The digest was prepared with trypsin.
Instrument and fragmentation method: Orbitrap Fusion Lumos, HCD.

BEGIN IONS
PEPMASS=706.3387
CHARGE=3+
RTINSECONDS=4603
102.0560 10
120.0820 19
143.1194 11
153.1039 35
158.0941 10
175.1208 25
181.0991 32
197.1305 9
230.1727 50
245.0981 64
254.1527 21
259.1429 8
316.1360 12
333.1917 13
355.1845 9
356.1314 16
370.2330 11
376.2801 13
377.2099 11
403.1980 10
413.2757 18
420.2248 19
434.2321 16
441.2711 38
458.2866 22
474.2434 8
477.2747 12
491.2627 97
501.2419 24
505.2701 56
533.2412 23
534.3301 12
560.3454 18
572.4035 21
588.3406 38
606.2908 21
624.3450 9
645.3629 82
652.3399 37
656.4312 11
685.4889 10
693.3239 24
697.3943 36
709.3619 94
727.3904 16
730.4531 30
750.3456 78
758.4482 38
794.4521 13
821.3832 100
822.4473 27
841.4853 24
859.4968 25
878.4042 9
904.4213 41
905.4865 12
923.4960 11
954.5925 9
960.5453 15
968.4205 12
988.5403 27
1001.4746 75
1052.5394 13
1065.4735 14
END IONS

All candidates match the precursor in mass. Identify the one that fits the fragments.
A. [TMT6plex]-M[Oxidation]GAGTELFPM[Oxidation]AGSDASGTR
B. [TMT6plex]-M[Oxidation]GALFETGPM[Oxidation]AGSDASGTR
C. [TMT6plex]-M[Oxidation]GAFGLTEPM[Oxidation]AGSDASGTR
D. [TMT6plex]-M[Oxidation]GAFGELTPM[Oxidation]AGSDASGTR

Candidate C. Number of matched b and y ions: 15 for A, 15 for B, 19 for C and 17 for D.

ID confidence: almost certain
Interpreted peaks:
821.38	y9
491.26	y5
709.36	b5
645.36	b5-64
750.35	y8
1001.47	y11-64
245.10	int(PM[Oxidation])
505.27	b3
230.17	cleaved tag
904.42	y10-64
441.27	b3-64
588.34	b4-64
758.45	b6-64
652.34	b4
988.54	b8-64
822.45	b6
859.50	b7-64
175.12	y1
501.24	y11-64^2
693.32	y7
533.24	y11^2
606.29	y6
120.08	Imm-F
420.22	y4
434.23	b2
1065.47	y11
1052.54	b8
333.19	y3
794.45	a6
316.14	int(PM[Oxidation]A)
968.42	y10
905.49	b7-18
477.27	a3
370.23	b2-64
377.21	b1
923.50	b7
102.06	Imm-E
403.20	y4-17
158.09	y1-17
624.35	a4
259.14	y2-17